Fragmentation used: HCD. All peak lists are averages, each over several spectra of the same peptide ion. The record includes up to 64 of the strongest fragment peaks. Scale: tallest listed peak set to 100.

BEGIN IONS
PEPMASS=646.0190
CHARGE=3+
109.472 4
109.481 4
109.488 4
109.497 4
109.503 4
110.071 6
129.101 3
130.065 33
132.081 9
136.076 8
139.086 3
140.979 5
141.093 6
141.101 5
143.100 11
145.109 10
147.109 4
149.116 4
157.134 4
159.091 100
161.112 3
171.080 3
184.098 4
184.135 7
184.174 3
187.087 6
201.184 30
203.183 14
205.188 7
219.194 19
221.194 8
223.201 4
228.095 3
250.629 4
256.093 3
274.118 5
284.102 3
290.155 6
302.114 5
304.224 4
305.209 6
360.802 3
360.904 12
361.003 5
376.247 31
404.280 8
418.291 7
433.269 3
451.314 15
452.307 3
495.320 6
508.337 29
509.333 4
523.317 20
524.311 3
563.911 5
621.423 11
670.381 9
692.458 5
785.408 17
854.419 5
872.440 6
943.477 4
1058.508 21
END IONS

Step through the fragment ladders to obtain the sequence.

Precursor (3+) at m/z 646.0190: neutral mass 1935.035 Da.

y ions: C-terminus first, starting mass water plus a proton (19.018):
y1 451.314: +432.296 = K(+304.21)
y2 508.337: +57.023 = G
y3 621.423: +113.086 = L/I
y4 692.458: +71.035 = A
Subtract the last y ion from the whole peptide (MH+): 1243.58 = unidentified residues

Here is the b series, read from the N-terminus and starting from a proton (1.007):
b1 376.247: +375.240 = A with the terminal +304.21
b2 523.317: +147.070 = F
b3 670.381: +147.064 = F
b4 785.408: +115.027 = D
b5 872.440: +87.032 = S
b6 943.477: +71.037 = A
b7 1058.508: +115.031 = D

Across the two ladders, b 1058.508 to the complement of y 692.458: 186.08 = W

The match is [iTRAQ8plex]-AFFDSADWALGK[iTRAQ8plex] (calculated mass 1935.035 Da). Note that the steps do not separate L from I.

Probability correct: 99%
Peak assignments:
mz,ion
451.314,y1
508.337,y2
621.423,y3
692.458,y4
376.247,b1
523.317,b2
670.381,b3
785.408,b4
872.440,b5
943.477,b6
1058.508,b7
495.320,a2
274.118,internal DW-28
302.114,internal DW
159.091,imm W
305.209,cleaved tag
509.333,y2 iso1